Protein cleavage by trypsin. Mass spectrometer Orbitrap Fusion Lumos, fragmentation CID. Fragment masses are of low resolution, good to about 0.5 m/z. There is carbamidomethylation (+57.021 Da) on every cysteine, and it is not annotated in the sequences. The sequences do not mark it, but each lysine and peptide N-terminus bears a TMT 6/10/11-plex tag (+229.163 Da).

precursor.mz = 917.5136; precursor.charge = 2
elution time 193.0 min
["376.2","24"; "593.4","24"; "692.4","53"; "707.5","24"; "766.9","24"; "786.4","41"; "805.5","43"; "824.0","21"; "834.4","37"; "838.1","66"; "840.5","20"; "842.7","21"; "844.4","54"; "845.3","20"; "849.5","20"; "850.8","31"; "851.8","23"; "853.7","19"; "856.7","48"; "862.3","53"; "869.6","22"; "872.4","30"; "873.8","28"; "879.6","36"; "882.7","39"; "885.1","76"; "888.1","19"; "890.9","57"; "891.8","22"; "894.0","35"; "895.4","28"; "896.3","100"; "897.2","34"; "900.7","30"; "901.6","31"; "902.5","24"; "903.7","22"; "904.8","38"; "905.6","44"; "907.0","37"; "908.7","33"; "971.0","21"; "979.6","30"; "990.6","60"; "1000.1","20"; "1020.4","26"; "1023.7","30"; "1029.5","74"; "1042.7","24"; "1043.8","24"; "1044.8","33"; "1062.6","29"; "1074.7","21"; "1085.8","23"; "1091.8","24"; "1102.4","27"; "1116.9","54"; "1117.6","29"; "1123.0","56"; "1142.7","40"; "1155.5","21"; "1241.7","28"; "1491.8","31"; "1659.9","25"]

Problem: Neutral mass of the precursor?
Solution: 1833.013 Da, which is the difference m/z − 1.00728 multiplied by 2.

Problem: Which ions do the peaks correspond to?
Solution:
844.4,y8
1029.5,y10
1142.7,y11
1241.7,y12
1491.8,y14
593.4,b3
692.4,b4
805.5,b5
990.6,b7
1659.9,b14
908.7,p-H2O++
845.3,y8 iso1

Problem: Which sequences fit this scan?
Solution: LSYVLGQPGLSLSDR
ID confidence: firm

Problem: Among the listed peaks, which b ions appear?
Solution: b3, b4, b5, b7 and b14.